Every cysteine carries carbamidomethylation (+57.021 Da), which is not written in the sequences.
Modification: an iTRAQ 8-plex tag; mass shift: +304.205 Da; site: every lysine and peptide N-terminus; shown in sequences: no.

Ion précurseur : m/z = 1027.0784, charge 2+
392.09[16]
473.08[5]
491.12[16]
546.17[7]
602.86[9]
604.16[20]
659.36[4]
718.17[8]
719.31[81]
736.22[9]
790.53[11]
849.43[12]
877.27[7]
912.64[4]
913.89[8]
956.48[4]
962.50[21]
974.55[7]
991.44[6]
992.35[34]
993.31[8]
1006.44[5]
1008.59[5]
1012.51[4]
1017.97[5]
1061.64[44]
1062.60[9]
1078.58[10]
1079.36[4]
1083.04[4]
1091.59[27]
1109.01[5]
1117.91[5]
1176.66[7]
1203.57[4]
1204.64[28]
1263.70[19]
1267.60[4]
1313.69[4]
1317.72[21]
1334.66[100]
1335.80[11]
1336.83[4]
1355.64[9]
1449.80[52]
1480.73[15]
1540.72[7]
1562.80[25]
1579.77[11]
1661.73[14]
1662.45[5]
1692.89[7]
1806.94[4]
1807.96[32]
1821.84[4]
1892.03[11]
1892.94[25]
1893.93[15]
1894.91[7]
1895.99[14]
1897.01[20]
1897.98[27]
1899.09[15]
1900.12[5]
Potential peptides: {"SVIDASDVILYVLDAR": "near certain, 99%"}
Calculated monoisotopic mass: 2052.1410 Da | Error: +0.6 ppm | Bonds covered: 14 of 15 | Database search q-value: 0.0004 | Source protein: Nuclear GTP-binding protein NUG1 (NUG1, P40010) | Measured neutral mass: 2052.142 Da | Order taken from the database: A15-R16
Annotation:
b1	392.09
b2	491.12
b3	604.16
b4	719.31
y6	736.22
b5	790.53
y7	849.43
b6	877.27
y8	962.50
b7-H2O	974.55
b7	992.35
b7 M+1	993.31
precursor-H2O++	1017.97
y9	1061.64
y9 M+1	1062.60
b8	1091.59
b9	1204.64
y11	1263.70
b10	1317.72
y12	1334.66
y12 M+1	1335.80
y13	1449.80
b11	1480.73
y14	1562.80
b12	1579.77
y15	1661.73
b13	1692.89
b14	1807.96

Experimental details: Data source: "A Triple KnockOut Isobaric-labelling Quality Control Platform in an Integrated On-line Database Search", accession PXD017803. The sample analysed here came from Saccharomyces cerevisiae. The study presents a quality control platform for isobaric-tag (TMTpro) quantification built on a Triple Knock-Out yeast digest standard, in which knockout channels reveal ratio compression from ion interference. Labelled standard digests are acquired with different acquisition methods to compare interference and instrument performance. Proteolysis was carried out with trypsin. Fragmentation technique: CID. Low-resolution MS/MS; allow 0.5 m/z on fragment masses.